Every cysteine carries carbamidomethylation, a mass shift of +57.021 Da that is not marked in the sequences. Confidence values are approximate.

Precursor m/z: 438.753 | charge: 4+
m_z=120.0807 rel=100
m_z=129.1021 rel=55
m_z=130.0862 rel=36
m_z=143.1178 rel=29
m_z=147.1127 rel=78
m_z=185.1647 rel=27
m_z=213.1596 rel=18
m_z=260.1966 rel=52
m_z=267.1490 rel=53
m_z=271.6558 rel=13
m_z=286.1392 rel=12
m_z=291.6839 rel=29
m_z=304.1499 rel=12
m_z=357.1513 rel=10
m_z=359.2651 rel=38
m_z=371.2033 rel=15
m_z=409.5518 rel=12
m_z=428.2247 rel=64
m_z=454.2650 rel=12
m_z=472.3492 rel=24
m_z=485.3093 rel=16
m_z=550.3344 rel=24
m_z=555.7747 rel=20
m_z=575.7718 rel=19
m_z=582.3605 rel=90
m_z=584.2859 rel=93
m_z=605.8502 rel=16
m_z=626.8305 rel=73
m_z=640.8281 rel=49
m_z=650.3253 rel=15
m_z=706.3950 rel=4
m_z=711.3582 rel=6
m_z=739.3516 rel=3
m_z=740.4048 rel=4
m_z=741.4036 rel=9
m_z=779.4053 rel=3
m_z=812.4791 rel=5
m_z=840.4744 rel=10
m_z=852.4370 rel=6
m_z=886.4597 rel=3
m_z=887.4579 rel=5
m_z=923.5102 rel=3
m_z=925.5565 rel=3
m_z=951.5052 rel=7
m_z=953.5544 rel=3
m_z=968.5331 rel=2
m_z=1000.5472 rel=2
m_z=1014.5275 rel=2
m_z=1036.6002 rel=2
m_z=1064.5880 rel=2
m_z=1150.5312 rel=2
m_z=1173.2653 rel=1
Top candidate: VRDGPQWRDGIIVLK
Confidence: 0.99
Mods: none
Chemical formula: C79H130N24O21
Matched intensity: 63%
Bond coverage: 9 of 14
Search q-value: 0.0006
Precursor neutral mass: 1750.983 Da
Residues whose order the peaks leave open: V1-D3, P5-Q6, W7-D9
Labelled peaks: b2-NH3^2 (120.08), b10^2 (584.29), y1 (147.11), b4 (428.22), y1-H2O (129.10), y2 (260.20), b11^2 (640.83), y3 (359.27), y1-NH3 (130.09), int IV-CO (185.16), y9^2 (550.33), y4 (472.35), b9^2 (555.77), b10-NH3^2 (575.77), int IV (213.16), y10-NH3^2 (605.85), b3 (371.20), int DGI (286.14), y13-NH3^2 (740.40), b10-NH3 (1150.53)

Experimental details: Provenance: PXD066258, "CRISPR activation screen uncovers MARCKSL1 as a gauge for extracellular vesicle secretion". The specimen is from Homo sapiens. The digestion used trypsin. Fragmentation was done with HCD.